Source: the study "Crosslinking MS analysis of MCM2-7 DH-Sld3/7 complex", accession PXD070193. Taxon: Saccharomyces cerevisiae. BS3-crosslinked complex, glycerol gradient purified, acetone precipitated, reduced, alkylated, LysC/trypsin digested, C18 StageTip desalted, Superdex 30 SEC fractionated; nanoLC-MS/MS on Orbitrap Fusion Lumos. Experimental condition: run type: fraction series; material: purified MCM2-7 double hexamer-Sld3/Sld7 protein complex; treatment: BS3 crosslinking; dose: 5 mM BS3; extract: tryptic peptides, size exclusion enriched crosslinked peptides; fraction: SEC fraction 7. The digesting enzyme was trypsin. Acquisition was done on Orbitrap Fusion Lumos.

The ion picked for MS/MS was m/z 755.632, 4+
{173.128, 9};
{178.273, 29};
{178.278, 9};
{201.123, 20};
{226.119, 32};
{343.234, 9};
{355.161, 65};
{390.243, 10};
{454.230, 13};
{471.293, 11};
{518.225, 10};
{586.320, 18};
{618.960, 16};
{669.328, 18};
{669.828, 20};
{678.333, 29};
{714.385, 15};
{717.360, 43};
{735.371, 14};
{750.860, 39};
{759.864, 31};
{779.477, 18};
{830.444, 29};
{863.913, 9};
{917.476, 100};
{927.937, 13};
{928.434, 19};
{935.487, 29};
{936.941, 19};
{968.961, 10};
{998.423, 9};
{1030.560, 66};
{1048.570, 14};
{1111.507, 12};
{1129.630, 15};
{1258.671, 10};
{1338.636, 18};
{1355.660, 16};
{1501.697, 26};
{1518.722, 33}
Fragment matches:
735.371: y6
935.487: y8
1048.570: y9
1355.660: b11
678.333: b11++
1518.722: b12
759.864: b12++
936.941: b15++
343.234: y3-H2O
471.293: y4-H2O
586.320: y5-H2O
717.360: y6-H2O
830.444: y7-H2O
917.476: y8-H2O
1030.560: y9-H2O
1129.630: y10-H2O
1258.671: y11-H2O
998.423: b8-NH3
1111.507: b9-NH3
1338.636: b11-NH3
669.328: b11-H2O++
1501.697: b12-NH3
750.860: b12-H2O++
863.913: b14-NH3++
927.937: b15-H2O++
928.434: b15-NH3++
173.128: internal IS-CO
201.123: internal IS
226.119: internal PQ
355.161: internal PQE
454.230: internal PQEV
518.225: internal YPQE
669.828: b11-H2O++ isotope
Candidate sequences: {"QTEDLYHQLLNYPQEVISIMDQTIK": "90%"}
Calculated monoisotopic mass: 3018.5008 Da
Matched intensity: 88%
Bonds covered: 6 of 24
From protein: DNA replication licensing factor MCM4 (MCM4, P30665)
Position in protein: 253-277
Protein's organism: Saccharomyces cerevisiae
Residues whose order the peaks leave open: Q1-N11, P13-E15, S18-I19, M20-K25